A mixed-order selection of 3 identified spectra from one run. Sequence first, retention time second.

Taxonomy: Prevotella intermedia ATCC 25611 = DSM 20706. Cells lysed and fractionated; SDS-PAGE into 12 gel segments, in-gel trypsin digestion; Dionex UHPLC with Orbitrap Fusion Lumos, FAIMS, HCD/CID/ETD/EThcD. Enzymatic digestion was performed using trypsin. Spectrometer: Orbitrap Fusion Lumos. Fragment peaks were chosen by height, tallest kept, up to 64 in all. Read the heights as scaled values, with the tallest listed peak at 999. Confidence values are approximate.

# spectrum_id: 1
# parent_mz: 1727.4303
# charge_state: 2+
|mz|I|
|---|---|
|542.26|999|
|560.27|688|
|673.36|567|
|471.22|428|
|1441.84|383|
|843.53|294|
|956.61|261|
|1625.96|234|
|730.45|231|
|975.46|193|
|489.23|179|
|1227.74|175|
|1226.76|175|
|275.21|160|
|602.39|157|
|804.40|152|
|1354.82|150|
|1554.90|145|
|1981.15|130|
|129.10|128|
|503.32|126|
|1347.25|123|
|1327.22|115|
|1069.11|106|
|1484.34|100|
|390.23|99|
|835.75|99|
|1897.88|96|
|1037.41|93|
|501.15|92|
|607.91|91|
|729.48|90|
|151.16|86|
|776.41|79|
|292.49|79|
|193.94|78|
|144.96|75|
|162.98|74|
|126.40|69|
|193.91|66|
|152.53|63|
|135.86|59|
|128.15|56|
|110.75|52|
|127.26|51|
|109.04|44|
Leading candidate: [Gln->pyro-Glu]-QYITAIMNGEVNGVQNLALSQGNVILQVLDKK (0.99)
Ions assigned: 129.10 is y(1)-H2O | 275.21 is y(2) | 390.23 is y(3) | 471.22 is b(4)-H2O | 489.23 is b(4) | 503.32 is y(4) | 542.26 is b(5)-H2O | 560.27 is b(5) | 602.39 is y(5) | 673.36 is b(6) | 730.45 is y(6) | 804.40 is b(7) | 843.53 is y(7) | 956.61 is y(8) | 975.46 is b(9) | 1069.11 is y(20)(2+) | 1226.76 is y(11) | 1354.82 is y(12) | 1441.84 is y(13) | 1554.90 is y(14) | 1625.96 is y(15) | 1981.15 is y(18)
tR = 66.7 min

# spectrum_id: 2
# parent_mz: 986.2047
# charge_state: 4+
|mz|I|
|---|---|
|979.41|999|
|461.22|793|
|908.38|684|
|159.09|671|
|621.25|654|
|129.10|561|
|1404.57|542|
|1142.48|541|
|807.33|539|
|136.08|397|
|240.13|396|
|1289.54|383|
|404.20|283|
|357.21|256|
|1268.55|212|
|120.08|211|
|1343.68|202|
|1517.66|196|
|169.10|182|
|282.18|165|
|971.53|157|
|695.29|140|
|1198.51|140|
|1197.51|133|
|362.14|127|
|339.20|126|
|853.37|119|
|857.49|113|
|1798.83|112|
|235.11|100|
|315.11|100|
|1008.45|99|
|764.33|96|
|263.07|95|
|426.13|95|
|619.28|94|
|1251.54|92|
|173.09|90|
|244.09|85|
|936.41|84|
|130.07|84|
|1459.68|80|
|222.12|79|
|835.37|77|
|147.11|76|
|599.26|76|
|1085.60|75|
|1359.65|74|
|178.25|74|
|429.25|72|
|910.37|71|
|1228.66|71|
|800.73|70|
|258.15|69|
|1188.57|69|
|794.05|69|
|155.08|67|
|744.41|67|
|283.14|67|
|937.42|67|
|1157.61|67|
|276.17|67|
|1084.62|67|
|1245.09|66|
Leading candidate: EKVM[Oxidation]DYATAGDAWNFKGDKPAIIDFYATWC[Carbamidomethyl]GPC[Carbamidomethyl]K (0.99)
Ions assigned: 120.08 is immonium F | 129.10 is y(1)-H2O | 136.08 is immonium Y | 147.11 is y(1) | 155.08 is int(GP) | 159.09 is immonium W | 169.10 is int(PA) | 173.09 is int(AT) | 235.11 is int(YA) | 240.13 is b(2)-H2O | 244.09 is int(AGD) | 258.15 is b(2) | 263.07 is int(M[Oxidation]D) | 276.17 is int(FK) | 282.18 is int(PAI) | 315.11 is int(C[Carbamidomethyl]GP) | 339.20 is b(3)-H2O | 357.21 is b(3) | 362.14 is int(VM[Oxidation]D) | 404.20 is y(3) | 426.13 is int(M[Oxidation]DY) | 429.25 is int(KGDK) | 461.22 is y(4) | 599.26 is b(11)(2+) | 619.28 is b(5) | 621.25 is y(5) | 764.33 is b(6)-H2O | 807.33 is y(6) | 835.37 is b(7)-H2O | 853.37 is b(7) | 908.38 is y(7) | 936.41 is b(8)-H2O | 979.41 is y(8) | 1008.45 is b(18)(2+) | 1142.48 is y(9) | 1197.51 is b(11) | 1198.51 is b(11)+i | 1268.55 is b(12) | 1289.54 is y(10) | 1404.57 is y(11) | 1517.66 is y(12) | 1798.83 is y(15)
tR = 45.9 min

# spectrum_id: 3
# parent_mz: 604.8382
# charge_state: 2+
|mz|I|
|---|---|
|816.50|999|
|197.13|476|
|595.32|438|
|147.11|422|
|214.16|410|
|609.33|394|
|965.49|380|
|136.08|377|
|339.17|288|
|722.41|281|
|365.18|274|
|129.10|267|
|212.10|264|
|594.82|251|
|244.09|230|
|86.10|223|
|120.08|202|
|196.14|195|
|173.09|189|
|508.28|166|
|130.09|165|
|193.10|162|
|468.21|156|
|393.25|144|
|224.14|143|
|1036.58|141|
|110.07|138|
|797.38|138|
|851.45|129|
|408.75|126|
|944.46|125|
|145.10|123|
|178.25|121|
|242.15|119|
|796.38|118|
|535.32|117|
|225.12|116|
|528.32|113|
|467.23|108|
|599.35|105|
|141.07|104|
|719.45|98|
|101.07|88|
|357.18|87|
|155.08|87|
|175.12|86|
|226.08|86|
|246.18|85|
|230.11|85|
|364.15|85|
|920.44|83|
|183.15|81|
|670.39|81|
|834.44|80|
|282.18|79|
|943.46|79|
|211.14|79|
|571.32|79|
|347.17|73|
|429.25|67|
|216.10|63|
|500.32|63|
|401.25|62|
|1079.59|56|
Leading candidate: ATGYPLAFVAAK (0.99)
Ions assigned: 86.10 is immonium L/I | 120.08 is immonium F | 129.10 is y(1)-H2O | 130.09 is y(1)-NH3 | 136.08 is immonium Y | 145.10 is a(2) | 147.11 is y(1) | 155.08 is b(2)-H2O | 173.09 is b(2) | 212.10 is b(3)-H2O | 230.11 is b(3) | 282.18 is int(PLA) | 408.75 is y(8)(2+) | 429.25 is int(PLAF) | 528.32 is int(PLAFV) | 535.32 is y(5) | 599.35 is int(PLAFVA) | 719.45 is y(7) | 816.50 is y(8) | 1036.58 is y(10)
Likely co-fragmented peptide: QLNELTDFVK, charge 2, m/z 603.82; its peaks: 242.15 is b(2) | 246.18 is y(2) | 393.25 is y(3) | 508.28 is y(4) | 609.33 is y(5) | 722.41 is y(6) | 851.45 is y(7) | 965.49 is y(8)
tR = 39.8 min